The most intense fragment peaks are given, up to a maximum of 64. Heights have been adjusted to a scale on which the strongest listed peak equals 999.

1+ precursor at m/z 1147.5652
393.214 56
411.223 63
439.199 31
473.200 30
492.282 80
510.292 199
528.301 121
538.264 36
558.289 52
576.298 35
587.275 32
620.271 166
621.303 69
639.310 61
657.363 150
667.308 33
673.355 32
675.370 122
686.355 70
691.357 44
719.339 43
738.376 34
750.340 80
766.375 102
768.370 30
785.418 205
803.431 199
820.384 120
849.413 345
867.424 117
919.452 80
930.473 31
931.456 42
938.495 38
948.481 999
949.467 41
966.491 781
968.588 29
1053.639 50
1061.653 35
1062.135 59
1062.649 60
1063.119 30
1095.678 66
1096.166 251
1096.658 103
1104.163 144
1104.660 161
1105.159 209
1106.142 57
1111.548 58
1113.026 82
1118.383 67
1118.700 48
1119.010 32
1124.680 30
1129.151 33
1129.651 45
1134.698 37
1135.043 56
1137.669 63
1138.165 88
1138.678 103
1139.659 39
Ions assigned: y3 (473.200); y4 (620.271); y5 (719.339); y6 (820.384); y7 (919.452); b5 (528.301); b6 (675.370); b7 (803.431); b8 (966.491); b4-H2O (411.223); b5-H2O (510.292); b6-H2O (657.363); b7-H2O (785.418); b8-H2O (948.481); b8-NH3 (949.467); a8 (938.495); int FQY (439.199); int VFQY (538.264)
Best hit: EVVTVFQYY [99%]
Mods: none | Elemental formula: C56H78N10O16 | Precursor error: -1.6 ppm | Bonds covered: 7 of 8 | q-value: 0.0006 | Species: Homo sapiens | Measured neutral mass: 1146.558 Da | Residues whose order the peaks leave open: E1-V2

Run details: The specimen is from Homo sapiens. Experimental condition: material: peripheral blood mononuclear cells; clinical group: acute myeloid leukemia; extract: HLA-bound peptides (immunoprecipitation). Undigested sample; no protease applied. Fragmentation was done with CID.